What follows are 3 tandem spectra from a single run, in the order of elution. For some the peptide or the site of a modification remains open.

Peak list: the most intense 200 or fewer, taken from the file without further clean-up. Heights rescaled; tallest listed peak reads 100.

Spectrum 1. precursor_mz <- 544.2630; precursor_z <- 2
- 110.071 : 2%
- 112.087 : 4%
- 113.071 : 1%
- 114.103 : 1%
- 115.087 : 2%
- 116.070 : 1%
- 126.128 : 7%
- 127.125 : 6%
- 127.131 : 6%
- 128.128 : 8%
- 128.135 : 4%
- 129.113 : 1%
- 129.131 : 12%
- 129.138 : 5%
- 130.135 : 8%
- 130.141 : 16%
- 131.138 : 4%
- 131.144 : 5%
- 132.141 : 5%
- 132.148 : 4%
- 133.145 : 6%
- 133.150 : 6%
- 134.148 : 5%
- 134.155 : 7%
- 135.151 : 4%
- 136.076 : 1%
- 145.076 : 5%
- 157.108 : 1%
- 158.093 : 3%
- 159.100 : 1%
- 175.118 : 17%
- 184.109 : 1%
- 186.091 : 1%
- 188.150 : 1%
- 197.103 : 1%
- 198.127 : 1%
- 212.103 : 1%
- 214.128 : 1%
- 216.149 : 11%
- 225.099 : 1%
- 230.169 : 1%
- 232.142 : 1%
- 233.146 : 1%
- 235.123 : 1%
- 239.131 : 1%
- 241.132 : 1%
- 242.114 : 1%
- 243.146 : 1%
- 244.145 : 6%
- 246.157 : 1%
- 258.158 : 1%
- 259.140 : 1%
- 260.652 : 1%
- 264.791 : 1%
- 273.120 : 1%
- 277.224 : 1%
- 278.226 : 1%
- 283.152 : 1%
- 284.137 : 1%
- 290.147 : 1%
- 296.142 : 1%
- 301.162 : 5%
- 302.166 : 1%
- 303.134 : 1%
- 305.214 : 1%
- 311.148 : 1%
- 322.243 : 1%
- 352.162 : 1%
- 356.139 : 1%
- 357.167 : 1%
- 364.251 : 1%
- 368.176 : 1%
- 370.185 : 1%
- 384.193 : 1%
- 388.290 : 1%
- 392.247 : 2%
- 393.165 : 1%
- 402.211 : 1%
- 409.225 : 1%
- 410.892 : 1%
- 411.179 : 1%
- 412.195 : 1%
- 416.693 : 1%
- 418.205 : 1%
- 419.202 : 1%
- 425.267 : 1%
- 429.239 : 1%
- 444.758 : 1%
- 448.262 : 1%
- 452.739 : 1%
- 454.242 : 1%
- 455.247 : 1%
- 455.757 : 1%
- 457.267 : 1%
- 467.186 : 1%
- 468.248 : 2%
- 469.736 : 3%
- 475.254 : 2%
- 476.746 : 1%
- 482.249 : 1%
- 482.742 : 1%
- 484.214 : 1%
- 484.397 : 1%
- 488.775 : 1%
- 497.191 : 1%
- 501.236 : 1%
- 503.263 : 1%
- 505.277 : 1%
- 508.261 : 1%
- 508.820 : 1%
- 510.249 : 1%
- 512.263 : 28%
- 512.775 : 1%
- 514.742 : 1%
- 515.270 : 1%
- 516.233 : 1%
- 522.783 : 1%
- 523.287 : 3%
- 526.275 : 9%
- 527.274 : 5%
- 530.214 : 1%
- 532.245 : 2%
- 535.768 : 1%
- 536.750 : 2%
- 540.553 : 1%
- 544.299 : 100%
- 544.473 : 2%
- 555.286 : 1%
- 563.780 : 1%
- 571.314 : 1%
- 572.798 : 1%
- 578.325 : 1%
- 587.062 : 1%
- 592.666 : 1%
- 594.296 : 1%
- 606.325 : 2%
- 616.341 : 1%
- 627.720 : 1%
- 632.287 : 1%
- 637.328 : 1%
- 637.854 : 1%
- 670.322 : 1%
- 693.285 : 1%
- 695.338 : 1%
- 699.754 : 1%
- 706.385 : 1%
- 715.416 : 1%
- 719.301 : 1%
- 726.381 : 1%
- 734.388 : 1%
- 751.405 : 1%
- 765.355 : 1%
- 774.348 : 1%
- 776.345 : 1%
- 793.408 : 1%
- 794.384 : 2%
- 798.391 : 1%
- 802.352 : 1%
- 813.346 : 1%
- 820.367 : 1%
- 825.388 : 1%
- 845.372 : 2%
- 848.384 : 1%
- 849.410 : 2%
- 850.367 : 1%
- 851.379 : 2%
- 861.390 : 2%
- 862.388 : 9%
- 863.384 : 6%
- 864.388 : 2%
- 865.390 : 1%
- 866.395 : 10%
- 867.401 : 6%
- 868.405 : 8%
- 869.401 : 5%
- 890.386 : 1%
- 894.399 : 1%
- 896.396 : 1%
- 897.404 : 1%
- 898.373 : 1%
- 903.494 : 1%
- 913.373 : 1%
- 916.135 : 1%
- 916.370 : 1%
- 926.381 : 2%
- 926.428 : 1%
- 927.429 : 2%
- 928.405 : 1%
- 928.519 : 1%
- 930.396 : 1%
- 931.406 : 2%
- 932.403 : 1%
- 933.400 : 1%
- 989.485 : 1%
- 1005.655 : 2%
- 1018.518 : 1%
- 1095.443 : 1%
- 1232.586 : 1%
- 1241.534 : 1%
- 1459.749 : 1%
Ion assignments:
112.087 imm. R-NH3
126.128 tag reporter
127.125 tag reporter
127.131 tag reporter
128.128 tag reporter
128.135 tag reporter
129.113 imm. R
129.131 tag reporter
129.138 tag reporter
130.135 tag reporter
130.141 tag reporter
131.138 tag reporter
131.144 tag reporter
132.141 tag reporter
132.148 tag reporter
133.145 tag reporter
133.150 tag reporter
134.148 tag reporter
134.155 tag reporter
135.151 tag reporter
157.108 y1-H2O
158.093 y1-NH3
175.118 y1
273.120 y2-NH3
290.147 y2
305.214 cleaved tag
418.205 y4
505.277 b2-H2O
512.263 precursor-CH4SO^2+
523.287 b2
606.325 b3-CH4SO
670.322 b3
734.388 b5-CH4SO
798.391 b5
849.410 b6-CH4SO
Rank 1: (tmtpro)-MSM(ox)GADR, 45%

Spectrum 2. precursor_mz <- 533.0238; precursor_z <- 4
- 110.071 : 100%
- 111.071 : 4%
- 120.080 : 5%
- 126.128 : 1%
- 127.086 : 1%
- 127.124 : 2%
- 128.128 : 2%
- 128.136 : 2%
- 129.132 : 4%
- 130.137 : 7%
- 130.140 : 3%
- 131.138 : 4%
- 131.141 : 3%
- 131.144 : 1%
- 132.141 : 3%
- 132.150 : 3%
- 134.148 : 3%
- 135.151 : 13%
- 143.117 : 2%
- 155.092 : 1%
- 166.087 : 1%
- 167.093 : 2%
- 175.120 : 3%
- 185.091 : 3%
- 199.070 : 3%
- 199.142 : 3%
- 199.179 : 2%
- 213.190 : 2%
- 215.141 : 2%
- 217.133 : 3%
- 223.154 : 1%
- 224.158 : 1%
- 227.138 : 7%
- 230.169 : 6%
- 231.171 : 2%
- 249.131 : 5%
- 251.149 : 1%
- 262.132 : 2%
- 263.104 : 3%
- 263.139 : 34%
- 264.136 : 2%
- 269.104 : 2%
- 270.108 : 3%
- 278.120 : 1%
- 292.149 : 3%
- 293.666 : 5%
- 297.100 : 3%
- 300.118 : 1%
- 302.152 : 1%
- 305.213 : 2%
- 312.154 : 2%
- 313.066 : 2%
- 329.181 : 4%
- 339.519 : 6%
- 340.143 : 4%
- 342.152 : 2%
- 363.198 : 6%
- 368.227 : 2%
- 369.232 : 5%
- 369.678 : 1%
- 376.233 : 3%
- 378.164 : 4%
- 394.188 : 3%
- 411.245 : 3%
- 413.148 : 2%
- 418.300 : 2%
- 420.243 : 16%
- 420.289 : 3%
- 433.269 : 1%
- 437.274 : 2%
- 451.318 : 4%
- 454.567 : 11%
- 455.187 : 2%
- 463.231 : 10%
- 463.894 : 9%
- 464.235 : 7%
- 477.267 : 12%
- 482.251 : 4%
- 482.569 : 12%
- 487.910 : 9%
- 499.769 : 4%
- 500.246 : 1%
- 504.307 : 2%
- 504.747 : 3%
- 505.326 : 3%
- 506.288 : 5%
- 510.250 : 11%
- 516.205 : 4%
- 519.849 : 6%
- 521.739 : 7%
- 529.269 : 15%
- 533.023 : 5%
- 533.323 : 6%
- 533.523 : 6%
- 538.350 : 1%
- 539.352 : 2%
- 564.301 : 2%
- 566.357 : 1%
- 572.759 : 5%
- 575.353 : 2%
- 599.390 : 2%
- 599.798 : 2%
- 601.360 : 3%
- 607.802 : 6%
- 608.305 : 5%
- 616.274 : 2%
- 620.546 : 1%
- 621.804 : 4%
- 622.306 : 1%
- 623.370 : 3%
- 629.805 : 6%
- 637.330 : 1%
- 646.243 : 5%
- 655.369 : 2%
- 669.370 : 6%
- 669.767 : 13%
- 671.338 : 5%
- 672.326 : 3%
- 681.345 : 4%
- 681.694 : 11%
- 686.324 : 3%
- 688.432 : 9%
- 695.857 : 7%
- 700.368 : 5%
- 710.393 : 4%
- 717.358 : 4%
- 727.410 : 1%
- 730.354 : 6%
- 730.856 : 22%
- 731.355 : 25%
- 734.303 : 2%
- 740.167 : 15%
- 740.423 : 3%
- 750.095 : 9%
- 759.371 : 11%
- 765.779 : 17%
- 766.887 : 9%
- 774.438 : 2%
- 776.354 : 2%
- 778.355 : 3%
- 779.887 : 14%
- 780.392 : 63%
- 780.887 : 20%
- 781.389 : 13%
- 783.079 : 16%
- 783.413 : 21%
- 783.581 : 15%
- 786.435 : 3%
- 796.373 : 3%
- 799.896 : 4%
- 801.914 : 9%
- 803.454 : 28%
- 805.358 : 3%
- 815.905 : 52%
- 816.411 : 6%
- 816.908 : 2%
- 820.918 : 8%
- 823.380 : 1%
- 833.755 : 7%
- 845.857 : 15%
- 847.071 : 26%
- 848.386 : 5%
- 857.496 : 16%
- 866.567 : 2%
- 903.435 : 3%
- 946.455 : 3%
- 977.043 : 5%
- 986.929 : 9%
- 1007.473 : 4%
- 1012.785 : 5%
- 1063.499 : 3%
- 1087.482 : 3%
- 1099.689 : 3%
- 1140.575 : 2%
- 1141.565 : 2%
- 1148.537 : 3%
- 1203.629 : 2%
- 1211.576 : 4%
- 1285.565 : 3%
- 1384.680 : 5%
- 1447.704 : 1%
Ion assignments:
110.071 imm. H
120.080 imm. F
126.128 tag reporter
127.124 tag reporter
128.128 tag reporter
128.136 tag reporter
129.132 tag reporter
130.137 tag reporter
130.140 tag reporter
131.138 tag reporter
131.141 tag reporter
131.144 tag reporter
132.141 tag reporter
132.150 tag reporter
134.148 tag reporter
135.151 tag reporter
302.152 internal VAM
305.213 cleaved tag
340.143 internal AMH
368.227 y3
420.243 b1
463.894 b9^3+
477.267 b2
499.769 b6^2+
500.246 internal LDRD
516.205 internal DRDE
533.023 precursor^4+
621.804 b8^2+
622.306 b8^2+ isotope
669.370 y6
671.338 b15^3+
686.324 b9-H2O^2+
727.410 b4
730.856 b10^2+
731.355 b10^2+ isotope
780.392 b11^2+
780.887 b11^2+ isotope
781.389 b11^2+ 2nd isotope
815.905 b12^2+
816.411 b12^2+ isotope
816.908 b12^2+ 2nd isotope
1384.680 y12-H2O
Rank 1: (tmtpro)-DGHLDRDEFAVAMHLV, 99%
Share of listed intensity explained: 38% | Peptide ends: one end was not made by the enzyme | Order not shown by the fragments: H3-L4, D5-R6, D7-E8, H14-L15

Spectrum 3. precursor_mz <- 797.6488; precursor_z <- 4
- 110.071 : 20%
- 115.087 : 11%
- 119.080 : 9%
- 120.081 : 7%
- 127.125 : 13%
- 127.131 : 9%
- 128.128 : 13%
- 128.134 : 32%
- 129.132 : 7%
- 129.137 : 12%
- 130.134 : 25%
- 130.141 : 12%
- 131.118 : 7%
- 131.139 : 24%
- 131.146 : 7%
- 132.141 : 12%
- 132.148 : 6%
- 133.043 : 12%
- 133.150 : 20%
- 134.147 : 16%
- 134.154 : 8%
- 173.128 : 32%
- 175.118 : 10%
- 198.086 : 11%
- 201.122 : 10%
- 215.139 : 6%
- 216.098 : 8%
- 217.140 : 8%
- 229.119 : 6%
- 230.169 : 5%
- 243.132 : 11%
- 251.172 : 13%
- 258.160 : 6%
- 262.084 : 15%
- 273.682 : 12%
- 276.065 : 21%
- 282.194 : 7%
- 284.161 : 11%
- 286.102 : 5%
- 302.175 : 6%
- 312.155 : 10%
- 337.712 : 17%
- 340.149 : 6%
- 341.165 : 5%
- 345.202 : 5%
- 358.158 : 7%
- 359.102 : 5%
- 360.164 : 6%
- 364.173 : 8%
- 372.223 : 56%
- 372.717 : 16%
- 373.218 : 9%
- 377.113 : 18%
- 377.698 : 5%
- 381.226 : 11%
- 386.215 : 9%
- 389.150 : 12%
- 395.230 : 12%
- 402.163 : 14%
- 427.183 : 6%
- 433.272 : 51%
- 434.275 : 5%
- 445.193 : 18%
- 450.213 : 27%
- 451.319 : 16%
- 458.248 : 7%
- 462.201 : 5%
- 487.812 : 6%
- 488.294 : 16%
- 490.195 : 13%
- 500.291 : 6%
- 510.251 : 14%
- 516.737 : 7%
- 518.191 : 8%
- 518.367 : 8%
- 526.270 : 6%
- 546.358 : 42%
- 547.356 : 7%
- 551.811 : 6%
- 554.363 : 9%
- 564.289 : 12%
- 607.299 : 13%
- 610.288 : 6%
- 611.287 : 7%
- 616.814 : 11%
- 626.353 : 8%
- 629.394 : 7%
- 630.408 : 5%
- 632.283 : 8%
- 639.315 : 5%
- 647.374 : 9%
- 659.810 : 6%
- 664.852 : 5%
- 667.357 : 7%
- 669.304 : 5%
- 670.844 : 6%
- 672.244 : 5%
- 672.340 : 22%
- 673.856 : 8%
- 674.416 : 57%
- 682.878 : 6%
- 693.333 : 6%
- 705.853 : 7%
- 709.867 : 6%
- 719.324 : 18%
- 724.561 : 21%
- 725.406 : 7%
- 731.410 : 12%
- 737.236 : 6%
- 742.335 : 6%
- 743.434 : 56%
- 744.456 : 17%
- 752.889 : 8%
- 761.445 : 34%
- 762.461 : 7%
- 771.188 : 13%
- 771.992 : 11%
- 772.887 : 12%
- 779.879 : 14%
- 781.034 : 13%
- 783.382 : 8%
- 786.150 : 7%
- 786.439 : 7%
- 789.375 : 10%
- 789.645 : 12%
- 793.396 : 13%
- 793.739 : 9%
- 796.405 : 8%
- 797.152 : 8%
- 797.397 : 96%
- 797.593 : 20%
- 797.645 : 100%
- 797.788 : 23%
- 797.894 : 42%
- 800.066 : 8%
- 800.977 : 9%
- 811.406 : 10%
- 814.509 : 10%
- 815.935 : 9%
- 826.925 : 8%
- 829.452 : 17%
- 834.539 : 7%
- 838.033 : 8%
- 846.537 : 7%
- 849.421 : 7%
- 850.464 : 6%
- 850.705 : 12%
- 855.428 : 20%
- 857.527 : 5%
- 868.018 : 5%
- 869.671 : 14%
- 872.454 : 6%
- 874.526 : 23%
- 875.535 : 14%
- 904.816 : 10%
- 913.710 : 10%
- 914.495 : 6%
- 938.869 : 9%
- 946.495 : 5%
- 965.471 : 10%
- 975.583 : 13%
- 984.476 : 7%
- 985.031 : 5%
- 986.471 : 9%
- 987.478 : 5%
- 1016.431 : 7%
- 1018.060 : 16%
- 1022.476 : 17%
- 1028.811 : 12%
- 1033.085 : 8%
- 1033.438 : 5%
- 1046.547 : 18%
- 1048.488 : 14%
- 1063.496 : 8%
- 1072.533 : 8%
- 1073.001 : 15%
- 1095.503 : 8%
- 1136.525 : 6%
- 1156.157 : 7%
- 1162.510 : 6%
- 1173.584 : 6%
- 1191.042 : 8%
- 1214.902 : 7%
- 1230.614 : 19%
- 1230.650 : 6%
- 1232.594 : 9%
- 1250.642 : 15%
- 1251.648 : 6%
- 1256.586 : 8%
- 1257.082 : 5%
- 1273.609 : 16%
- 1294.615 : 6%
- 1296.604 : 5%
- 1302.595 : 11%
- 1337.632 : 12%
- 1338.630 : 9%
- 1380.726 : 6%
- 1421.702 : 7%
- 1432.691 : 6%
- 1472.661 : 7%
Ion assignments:
127.125 tag reporter
127.131 tag reporter
128.128 tag reporter
128.134 tag reporter
129.132 tag reporter
129.137 tag reporter
130.134 tag reporter
130.141 tag reporter
131.139 tag reporter
131.146 tag reporter
132.141 tag reporter
132.148 tag reporter
133.043 imm. C(cam)
133.150 tag reporter
134.147 tag reporter
134.154 tag reporter
175.118 y1
359.102 internal TC(cam)D-H2O
360.164 y5-NH3^2+
377.113 internal TC(cam)D
389.150 internal C(cam)DL
402.163 internal GTNE
433.272 b1
434.275 b1 isotope
445.193 internal DLES
462.201 internal SLTC(cam)
490.195 internal LTC(cam)D
518.191 internal C(cam)DLE
518.367 a2
546.358 b2
547.356 b2 isotope
607.299 y4
632.283 y10-NH3^2+
669.304 y11^2+
672.340 y5-CH4SO
674.416 b3
719.324 y5-NH3
743.434 b4-H2O
761.445 b4
797.152 precursor^4+
797.397 precursor^4+ isotope
797.645 precursor^4+ 2nd isotope
797.894 precursor^4+ 3rd isotope
846.537 a5
849.421 y6
872.454 y7-CH4SO
874.526 b5
875.535 b5 isotope
975.583 b6
1048.488 y8-NH3
1162.510 y9-NH3
1250.642 b8
1251.648 b8 isotope
1256.586 y21^2+
1257.082 y21^2+ isotope
1273.609 y11-CH4SO
1337.632 y11
1338.630 y11 isotope
Rank 1: (tmtpro)-QLQSLTC(cam)DLESLRGTNESLERQ(deam)M(ox)R selected as M+2, 60%; alternatively (tmtpro)-QLQSLTC(cam)DLESLRGTN(deam)ESLERQM(ox)R selected as M+2, 15%

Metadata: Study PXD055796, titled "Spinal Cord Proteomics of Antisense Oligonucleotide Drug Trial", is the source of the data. The analysed material came from Homo sapiens. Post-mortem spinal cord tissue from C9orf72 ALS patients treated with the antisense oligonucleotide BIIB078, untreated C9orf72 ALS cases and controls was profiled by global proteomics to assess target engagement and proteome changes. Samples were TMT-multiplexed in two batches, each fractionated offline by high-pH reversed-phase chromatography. Sample conditions: run type: fraction series; material: spinal cord tissue; extract: high-pH reversed-phase peptide fraction; fraction: 60. Proteins were subjected to digestion with trypsin. For these measurements the instrument was Orbitrap Astral and fragmentation was done by HCD.